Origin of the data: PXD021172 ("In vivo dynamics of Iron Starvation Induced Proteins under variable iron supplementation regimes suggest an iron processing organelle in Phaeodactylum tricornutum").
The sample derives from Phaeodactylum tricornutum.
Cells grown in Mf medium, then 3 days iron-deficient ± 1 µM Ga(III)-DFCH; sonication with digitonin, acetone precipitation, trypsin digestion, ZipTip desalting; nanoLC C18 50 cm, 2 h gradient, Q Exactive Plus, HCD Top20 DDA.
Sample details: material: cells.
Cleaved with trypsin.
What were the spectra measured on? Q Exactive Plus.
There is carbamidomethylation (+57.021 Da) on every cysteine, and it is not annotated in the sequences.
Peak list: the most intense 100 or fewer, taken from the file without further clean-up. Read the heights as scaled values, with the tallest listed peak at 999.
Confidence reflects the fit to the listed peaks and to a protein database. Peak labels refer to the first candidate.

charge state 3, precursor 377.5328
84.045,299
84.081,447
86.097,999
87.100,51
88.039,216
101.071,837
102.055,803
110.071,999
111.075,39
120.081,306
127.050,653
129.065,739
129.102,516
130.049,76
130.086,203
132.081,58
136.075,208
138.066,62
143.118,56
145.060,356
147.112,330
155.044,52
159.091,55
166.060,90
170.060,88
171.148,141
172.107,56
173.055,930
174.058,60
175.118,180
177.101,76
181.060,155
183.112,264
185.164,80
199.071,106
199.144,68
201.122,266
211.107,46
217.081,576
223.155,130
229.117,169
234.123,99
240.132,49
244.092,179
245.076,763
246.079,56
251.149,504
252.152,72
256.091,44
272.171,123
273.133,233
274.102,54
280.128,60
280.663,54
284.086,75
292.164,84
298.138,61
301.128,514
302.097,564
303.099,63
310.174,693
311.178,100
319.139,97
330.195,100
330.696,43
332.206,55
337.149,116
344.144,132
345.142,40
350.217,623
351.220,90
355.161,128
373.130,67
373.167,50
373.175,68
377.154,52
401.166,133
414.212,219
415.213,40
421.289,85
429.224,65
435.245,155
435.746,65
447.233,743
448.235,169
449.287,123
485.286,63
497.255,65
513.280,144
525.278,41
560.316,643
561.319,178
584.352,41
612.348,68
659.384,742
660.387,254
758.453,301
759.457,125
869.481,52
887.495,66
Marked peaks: y1 147.11; y2 310.17; y3 447.23; y4 560.32; y4²⁺ 280.66; y5 659.38; y5²⁺ 330.20; y6 758.45; y7 887.50; b2 129.07; b3 244.09; b4 373.13; y1-H2O 129.10; y1-NH3 130.09; y2-H2O 292.16; y3-H2O 429.22; y7-H2O 869.48; y7-H2O²⁺ 435.25; a2 101.07; internal GDE-H2O 284.09; internal GDE 302.10; internal DEV 344.14; internal VLH 350.22; internal GDEV 401.17; internal LHY 414.21; internal VVLH 449.29; internal VLHY 513.28; immonium E-H2O 84.05; immonium K-NH3 84.08; immonium L/I 86.10; immonium D 88.04; immonium E 102.06; immonium H 110.07; immonium Y 136.08; immonium L/I+i 87.10; immonium H+i 111.08; internal GDE+i 303.10; y2+i 311.18; y5²⁺+i 330.70; internal VLH+i 351.22; internal LHY+i 415.21; y7-H2O²⁺+i 435.75; y3+i 448.24; y4+i 561.32; y5+i 660.39; y6+i 759.46
Ranking:
  AGDEVVLHYK (near certain, 99%)
Mods: none
Calculated monoisotopic mass: 1129.5768 Da
Matched intensity: 61%
Bonds covered: 8 of 9
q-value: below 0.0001
Protein match: Uncharacterized protein (PTTT1_LOCUS14880, A0A8J9S2L5)
Protein positions: 160-169
Measured neutral mass: 1129.577 Da
Order not fixed by the main ion series: A1-G2